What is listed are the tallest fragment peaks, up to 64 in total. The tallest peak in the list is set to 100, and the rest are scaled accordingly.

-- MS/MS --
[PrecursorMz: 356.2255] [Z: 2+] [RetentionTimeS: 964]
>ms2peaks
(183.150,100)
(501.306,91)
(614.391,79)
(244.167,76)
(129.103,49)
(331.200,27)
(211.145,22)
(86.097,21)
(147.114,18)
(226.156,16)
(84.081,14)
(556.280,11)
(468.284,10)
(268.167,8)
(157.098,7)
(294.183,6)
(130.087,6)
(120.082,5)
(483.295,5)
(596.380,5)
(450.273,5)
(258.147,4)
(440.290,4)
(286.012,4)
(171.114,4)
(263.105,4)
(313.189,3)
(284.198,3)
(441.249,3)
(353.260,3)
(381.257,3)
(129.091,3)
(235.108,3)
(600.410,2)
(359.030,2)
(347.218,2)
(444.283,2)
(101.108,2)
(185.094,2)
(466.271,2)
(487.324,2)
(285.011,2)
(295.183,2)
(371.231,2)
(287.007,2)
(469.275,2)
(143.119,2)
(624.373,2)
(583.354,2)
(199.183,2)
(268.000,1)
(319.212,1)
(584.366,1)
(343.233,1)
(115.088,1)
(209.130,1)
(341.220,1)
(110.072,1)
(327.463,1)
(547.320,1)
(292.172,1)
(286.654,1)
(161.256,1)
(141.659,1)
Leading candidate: PLSAVPK, 75%; alternatively GVTLPPK, 20%
Another sequence also explains some of the peaks.
Observed mass: 710.436 Da
Assignments under the best match:
ion	m/z
imm K-17	84.081
imm L/I	86.097
imm K	101.108
y1-18	129.103
y1-17	130.087
internal AV-28	143.119
y1	147.114
internal AV	171.114
a2	183.150
b2	211.145
y2-18	226.156
y2	244.167
internal SAV	258.147
internal AVP	268.167
y3	343.233
parent-18^2	347.218
internal LSAV	371.231
a5	440.290
b5-18	450.273
b5	468.284
y5-18	483.295
y5	501.306
y6-18	596.380
y6	614.391

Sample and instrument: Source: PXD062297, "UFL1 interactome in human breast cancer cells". Sample species: Homo sapiens. The sample: strain: MDA-MB-231; material: cells; genotype: stable expression of Flag-UFL1; treatment: MG132; anti-Flag pull-down of Flag-UFL1; time: 6 h MG132; extract: anti-Flag immunoprecipitate, in-gel tryptic digest. Proteins were proteolysed with trypsin. Measured on Q Exactive (HCD).